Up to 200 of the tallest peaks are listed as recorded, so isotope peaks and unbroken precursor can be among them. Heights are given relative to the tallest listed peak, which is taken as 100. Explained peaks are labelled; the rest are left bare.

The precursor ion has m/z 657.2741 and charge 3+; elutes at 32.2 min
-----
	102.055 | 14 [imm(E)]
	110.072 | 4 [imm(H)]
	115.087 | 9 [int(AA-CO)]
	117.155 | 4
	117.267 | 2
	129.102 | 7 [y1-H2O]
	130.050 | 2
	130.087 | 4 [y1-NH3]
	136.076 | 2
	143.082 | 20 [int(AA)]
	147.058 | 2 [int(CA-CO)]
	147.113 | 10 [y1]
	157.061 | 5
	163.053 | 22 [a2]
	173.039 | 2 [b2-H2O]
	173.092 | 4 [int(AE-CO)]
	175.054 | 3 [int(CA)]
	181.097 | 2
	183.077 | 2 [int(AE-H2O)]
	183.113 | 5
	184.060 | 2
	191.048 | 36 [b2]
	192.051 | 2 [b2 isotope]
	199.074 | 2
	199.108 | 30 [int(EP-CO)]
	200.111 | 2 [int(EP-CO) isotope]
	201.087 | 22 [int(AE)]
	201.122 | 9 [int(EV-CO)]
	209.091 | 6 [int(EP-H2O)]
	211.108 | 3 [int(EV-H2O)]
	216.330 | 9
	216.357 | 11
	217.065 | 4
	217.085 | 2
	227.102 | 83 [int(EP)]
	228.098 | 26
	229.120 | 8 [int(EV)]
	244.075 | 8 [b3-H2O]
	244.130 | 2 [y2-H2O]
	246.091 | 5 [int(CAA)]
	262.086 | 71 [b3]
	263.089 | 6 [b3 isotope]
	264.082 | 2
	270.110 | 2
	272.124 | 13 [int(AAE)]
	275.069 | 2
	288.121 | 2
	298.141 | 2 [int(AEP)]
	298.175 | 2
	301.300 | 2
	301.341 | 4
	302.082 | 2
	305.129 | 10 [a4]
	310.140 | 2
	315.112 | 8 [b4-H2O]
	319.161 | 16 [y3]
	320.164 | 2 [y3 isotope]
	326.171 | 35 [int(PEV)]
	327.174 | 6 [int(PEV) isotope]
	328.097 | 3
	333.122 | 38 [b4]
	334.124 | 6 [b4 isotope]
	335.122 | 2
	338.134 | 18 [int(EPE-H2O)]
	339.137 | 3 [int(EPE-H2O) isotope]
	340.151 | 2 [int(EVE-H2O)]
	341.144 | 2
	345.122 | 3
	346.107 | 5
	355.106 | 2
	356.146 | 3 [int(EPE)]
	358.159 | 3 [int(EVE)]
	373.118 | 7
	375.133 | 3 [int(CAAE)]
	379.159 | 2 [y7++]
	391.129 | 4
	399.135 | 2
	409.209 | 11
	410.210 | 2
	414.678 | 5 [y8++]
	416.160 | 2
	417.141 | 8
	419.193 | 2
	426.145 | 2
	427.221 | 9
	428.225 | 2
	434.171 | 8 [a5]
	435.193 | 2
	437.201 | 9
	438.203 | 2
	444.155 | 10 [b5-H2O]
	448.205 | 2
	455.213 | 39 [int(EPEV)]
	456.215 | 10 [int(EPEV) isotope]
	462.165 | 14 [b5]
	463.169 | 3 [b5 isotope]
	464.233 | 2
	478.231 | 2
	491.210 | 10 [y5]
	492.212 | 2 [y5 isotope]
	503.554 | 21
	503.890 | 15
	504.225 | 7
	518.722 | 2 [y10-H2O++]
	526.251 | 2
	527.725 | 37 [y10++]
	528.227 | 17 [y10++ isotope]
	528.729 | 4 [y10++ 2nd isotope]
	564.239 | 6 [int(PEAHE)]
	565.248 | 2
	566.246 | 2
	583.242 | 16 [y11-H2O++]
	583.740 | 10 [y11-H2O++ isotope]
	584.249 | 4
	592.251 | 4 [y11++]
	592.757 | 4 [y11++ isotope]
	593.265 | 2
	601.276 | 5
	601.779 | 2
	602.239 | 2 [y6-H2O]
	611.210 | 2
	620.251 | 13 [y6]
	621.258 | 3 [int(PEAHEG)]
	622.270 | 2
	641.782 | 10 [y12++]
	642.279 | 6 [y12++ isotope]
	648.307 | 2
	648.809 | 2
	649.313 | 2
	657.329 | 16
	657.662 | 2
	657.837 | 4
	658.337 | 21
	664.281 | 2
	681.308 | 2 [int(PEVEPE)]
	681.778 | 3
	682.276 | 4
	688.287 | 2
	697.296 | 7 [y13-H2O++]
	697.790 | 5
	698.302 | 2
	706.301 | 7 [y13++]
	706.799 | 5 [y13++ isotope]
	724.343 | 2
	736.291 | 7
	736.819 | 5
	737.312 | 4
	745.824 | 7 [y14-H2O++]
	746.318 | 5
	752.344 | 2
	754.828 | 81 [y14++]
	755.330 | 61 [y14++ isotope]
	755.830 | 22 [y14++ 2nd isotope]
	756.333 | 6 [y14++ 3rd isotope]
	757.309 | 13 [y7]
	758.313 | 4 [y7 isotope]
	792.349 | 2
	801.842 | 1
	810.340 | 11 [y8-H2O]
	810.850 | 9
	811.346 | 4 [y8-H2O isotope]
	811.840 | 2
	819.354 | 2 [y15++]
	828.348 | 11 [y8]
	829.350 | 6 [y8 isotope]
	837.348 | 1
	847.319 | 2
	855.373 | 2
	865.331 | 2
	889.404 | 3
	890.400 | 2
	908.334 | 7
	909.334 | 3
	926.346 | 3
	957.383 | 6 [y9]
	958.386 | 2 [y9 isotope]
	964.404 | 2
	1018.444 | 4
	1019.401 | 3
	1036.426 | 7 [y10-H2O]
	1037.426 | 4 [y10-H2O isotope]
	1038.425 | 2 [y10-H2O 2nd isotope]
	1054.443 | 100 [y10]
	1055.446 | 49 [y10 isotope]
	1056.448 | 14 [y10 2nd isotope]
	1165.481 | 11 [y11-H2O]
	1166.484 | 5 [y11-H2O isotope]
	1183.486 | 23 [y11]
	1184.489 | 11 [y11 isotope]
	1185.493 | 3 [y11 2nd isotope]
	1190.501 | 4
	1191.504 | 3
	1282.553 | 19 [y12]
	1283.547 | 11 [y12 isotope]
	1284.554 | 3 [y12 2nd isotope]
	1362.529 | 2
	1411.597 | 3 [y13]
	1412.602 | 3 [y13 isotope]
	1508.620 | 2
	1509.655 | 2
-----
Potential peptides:
#1 SCAAEPEVEPEAHEGDGDK (99%)
Mass error: -0.1 ppm | Explained intensity: 77% | Bonds covered: 15 of 18 | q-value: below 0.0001 | Protein: Hepatoma-derived growth factor (Hdgf, P51859) | Neutral mass: 1968.800 Da

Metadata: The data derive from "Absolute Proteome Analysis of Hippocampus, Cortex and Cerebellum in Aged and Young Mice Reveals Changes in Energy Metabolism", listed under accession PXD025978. Sampled organism(s): Mus musculus. Sample details: strain: C57BL/10J; extract: SDS lysate, MED FASP LysC and trypsin digest. The protease used was trypsin. Instrument used: Q Exactive HF. Fragmentation used: HCD.